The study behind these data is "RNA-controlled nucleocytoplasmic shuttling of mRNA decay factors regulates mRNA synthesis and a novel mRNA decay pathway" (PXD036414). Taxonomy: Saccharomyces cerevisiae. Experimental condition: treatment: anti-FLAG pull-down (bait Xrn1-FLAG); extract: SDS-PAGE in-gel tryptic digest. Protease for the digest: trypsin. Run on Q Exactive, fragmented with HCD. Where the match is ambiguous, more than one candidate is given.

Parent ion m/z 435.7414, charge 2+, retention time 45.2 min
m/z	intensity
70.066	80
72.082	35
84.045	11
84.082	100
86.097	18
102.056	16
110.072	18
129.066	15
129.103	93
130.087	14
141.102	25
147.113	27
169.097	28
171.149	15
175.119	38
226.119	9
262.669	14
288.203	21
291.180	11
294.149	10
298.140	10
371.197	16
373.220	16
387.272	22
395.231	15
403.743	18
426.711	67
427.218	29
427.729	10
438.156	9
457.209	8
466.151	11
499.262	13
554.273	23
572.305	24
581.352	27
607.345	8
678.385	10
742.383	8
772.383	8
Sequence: KATIYM(ox)K (confidence 90%)
Mods: oxidation on M6
Theoretical neutral mass: 869.4681 Da
Error: +0.2 ppm
Backbone bonds with an ion: 4 of 6
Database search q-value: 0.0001
Protein: N-terminal acetyltransferase A complex subunit NAT1 (NAT1, P12945)
Location: 247-253
Species: Saccharomyces cerevisiae
Measured neutral mass: 869.468 Da
Order taken from the database: A2-I4
Assigned peaks: imm K-NH3 = 84.082; imm L/I = 86.097; y1-H2O+ = 129.103; y1-NH3+ = 130.087; y1+ = 147.113; y2+ = 294.149; precursor-CH4SO++ = 403.743; y3+ = 457.209; y5-CH4SO+ = 607.345; y6-CH4SO+ = 678.385; y6+ = 742.383